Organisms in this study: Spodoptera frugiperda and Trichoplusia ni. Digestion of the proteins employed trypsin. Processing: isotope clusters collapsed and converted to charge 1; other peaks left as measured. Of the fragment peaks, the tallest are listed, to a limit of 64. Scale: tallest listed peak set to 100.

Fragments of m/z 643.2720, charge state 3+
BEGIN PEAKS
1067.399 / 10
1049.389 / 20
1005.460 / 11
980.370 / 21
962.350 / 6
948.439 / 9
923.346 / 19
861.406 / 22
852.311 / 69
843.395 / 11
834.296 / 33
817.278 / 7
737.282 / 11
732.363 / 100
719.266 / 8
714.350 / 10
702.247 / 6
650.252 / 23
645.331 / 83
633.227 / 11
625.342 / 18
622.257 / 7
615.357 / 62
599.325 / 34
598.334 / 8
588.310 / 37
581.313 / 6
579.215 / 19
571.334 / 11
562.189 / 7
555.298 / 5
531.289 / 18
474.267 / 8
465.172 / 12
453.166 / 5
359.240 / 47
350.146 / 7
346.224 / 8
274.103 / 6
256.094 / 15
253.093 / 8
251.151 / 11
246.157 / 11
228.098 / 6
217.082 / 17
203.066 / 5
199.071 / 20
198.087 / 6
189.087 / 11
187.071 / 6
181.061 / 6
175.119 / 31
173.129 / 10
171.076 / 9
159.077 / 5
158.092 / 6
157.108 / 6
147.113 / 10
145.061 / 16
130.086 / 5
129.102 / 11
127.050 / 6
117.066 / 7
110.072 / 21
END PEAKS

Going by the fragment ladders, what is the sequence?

The neutral mass of the precursor (m/z 643.2720, 3+) is 1926.794 Da.

y series from the C-terminal end, starting value H2O + H+ (19.018):
y1 175.119: +156.101 = R
y2 246.157: +71.038 = A
y3 359.240: +113.083 = L/I
y4 474.267: +115.027 = D
y5 531.289: +57.022 = G
y6 588.310: +57.021 = G
y7 645.331: +57.021 = G
y8 732.363: +87.032 = S
y9 861.406: +129.043 = E
y10 948.439: +87.033 = S
y11 1005.460: +57.021 = G
The gap from the last y ion to the whole peptide (MH+) is 922.34, which corresponds to an unresolved gap

b series, reading in from the N-terminus, initial value a proton (1.007):
b? 350.146: +349.139 = possibly W + Y (order not shown)
b? 465.172: +115.026 = D
b? 579.215: +114.043 = N
b? 650.252: +71.037 = A
b? 737.282: +87.030 = S
b? 852.311: +115.029 = D
b? 923.346: +71.035 = A
b? 980.370: +57.024 = G
b? 1067.399: +87.029 = S

Reading, N- to C-terminus: [349.139]DNASDAGSESGGGDLAR (unresolved stretches are given as masses). Each L may be isoleucine.

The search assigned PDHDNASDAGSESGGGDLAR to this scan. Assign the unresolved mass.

PDH weighs 349.139, for the gap of 349.139.
Peptide mass: 1926.794 Da (calculated).

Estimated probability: 0.98
Explained peaks:
732.36  y8
645.33  y7
852.31  b8
359.24  y3
588.31  y6
834.30  b8-H2O
175.12  y1
650.25  b6
861.41  y9
980.37  b10
110.07  immonium H
199.07  int. SE-H2O
1049.39  b11-H2O
579.22  b5
923.35  b9
531.29  y5
217.08  int. SE
145.06  int. GS
256.09  int. ASD-H2O
465.17  b4
843.40  y9-H2O
246.16  y2
633.23  b6-NH3
1005.46  y11
189.09  int. SE-CO
737.28  b7
1067.40  b11
714.35  y8-H2O
948.44  y10
253.09  int. DH
474.27  y4
350.15  b3
562.19  b5-NH3
622.26  a6
117.07  int. GS-CO
127.05  int. GS-H2O
274.10  int. ASD
962.35  b10-H2O
157.11  y1-H2O
187.07  int. DA
158.09  y1-NH3
203.07  int. SD
159.08  int. AS